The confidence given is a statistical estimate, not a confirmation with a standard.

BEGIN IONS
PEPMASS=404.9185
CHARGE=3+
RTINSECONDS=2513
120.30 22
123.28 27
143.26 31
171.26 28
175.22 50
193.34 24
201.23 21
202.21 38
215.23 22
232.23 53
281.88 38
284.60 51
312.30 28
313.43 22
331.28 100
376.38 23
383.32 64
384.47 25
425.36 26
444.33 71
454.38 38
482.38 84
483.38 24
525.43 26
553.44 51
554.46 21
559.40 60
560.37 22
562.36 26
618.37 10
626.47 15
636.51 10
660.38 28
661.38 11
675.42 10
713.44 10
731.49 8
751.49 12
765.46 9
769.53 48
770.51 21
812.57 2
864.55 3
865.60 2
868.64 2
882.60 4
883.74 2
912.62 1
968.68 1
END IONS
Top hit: RILVATDLVGR (very strong, 99%)
Mods: none; Theoretical neutral mass: 1211.7350 Da; Intensity explained: 63%; Backbone bonds with an ion: 8 of 10; Neutral mass: 1211.734 Da; Stretches of unproven order: R1-L3
Annotation: 175.22 y1+, 232.23 y2+, 331.28 y3+, 444.33 y4+, 559.40 y5+, 660.38 y6+, 731.49 y7+, 383.32 b3+, 482.38 b4+, 553.44 b5+, 769.53 b7+, 882.60 b8+, 215.23 y2-NH3+, 713.44 y7-H2O+, 812.57 y8-H2O+, 636.51 b6-H2O+, 751.49 b7-H2O+, 376.38 b7-H2O++, 864.55 b8-H2O+, 454.38 a4+, 483.38 b4+ isotope, 554.46 b5+ isotope, 560.37 y5+ isotope, 661.38 y6+ isotope, 770.51 b7+ isotope, 883.74 b8+ isotope

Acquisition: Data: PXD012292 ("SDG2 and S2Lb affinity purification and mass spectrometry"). The sample analysed here came from Arabidopsis thaliana. Recorded for this sample: material: seedlings; time: 10 days old. The proteins underwent trypsin digestion. The experiment used Orbitrap Fusion as its mass spectrometer. Low-resolution MS/MS; allow 0.5 m/z on fragment masses.